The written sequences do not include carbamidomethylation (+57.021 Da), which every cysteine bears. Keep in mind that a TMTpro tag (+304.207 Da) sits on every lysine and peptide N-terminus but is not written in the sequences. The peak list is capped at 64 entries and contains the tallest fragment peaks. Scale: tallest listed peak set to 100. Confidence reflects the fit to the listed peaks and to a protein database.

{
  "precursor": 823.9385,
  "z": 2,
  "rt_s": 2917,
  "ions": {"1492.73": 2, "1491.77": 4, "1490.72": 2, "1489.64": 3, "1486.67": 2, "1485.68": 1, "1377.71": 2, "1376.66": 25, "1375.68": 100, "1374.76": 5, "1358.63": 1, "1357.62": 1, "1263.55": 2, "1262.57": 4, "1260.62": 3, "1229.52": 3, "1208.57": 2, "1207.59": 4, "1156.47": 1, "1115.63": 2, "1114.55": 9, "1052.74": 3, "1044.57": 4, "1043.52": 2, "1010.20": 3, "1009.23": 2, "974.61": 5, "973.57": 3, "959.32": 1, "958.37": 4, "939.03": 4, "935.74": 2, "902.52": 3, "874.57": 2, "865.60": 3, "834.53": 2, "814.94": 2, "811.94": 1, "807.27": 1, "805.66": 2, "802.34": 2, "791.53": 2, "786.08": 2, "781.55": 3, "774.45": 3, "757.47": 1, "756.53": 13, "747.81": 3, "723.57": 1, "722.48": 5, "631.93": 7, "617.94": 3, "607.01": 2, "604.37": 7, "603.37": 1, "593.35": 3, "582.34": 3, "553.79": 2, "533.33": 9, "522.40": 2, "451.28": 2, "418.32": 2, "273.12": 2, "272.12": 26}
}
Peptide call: LN[Deamidated]AGLQAASEDPR, probability 0.99
Monoisotopic mass: 1645.8596 Da
Explained intensity: 66%
Bond coverage: 9 of 12
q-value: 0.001
Precursor neutral mass: 1645.862 Da
Labelled peaks: 272.12 is y2 +PR; 1043.52 is y10; 522.40 is y10 2+; 1114.55 is y11 +A; 1229.52 is y12 +N[Deamidated]; 418.32 is b1 +L; 533.33 is b2 +N[Deamidated]; 604.37 is b3 +A; 774.45 is b5 +GL; 902.52 is b6 +Q; 973.57 is b7 +A; 1044.57 is b8 +A; 1260.62 is b10 +SE; 1375.68 is b11 +D; 756.53 is b5-H2O; 874.57 is a6; 814.94 is precursor-H2O 2+; 1115.63 is y11 M+1; 1376.66 is b11 M+1

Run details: Taxon: Homo sapiens. Experimental condition: material: retina (macular punch inferior to fovea); mixed in multiplex: post-mortem interval 12 h and 18 h, 7 donors; fraction: high pH fraction 20% acetonitrile. The peptides come from proteins digested with trypsin. Acquired on Orbitrap Eclipse with CID. Fragments were measured at unit resolution, so match them within 0.5 m/z.